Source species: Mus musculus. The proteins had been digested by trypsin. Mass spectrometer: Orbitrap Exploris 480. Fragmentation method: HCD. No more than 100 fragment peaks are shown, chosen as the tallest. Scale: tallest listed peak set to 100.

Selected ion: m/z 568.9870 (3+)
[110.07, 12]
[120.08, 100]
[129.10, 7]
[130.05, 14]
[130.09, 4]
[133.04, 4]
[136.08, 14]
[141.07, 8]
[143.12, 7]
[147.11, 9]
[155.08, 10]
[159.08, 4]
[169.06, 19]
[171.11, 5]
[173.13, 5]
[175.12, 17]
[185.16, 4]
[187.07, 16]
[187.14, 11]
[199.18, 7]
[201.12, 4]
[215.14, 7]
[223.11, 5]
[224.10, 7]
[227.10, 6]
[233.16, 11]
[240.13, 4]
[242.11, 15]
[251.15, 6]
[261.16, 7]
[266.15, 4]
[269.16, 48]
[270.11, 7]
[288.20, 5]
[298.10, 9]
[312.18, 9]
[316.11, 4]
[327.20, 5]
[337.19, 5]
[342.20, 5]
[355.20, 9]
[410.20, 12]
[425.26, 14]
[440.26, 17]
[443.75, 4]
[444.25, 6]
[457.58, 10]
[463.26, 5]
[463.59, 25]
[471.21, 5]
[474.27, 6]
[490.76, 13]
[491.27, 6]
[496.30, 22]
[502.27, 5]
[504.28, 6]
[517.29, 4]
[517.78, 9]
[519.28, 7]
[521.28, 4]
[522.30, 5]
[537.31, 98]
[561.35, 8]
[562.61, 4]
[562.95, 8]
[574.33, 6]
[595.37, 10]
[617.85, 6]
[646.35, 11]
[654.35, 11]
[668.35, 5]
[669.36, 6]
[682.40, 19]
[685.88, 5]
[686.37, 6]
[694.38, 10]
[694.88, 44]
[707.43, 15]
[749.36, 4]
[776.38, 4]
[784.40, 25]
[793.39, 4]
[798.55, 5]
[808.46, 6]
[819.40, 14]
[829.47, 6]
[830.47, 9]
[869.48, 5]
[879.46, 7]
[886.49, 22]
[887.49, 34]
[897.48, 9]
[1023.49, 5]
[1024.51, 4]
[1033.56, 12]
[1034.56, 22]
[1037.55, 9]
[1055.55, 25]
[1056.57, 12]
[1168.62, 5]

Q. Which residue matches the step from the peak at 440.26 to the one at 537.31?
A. The gap amounts to 97.05; the matching residue is proline (P) at residue mass 97.05.

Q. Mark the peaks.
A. {"110.07": "imm. H", "120.08": "imm. F", "175.12": "y(1)", "251.15": "b(2)", "266.15": "int(PPA)", "269.16": "y(5) 2+", "440.26": "y(4)", "490.76": "b(9)-H2O 2+", "519.28": "b(10)-H2O 2+", "522.30": "b(5)", "537.31": "y(5)", "669.36": "b(6)", "707.43": "y(7)", "784.40": "b(7)", "808.46": "y(8)", "869.48": "a(8)", "879.46": "b(8)-H2O", "897.48": "b(8)", "1037.55": "b(10)-H2O", "1055.55": "b(10)", "1168.62": "b(11)"}

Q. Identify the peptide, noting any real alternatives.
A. HLLGTFDLTGIPPAPR, very strong, 99%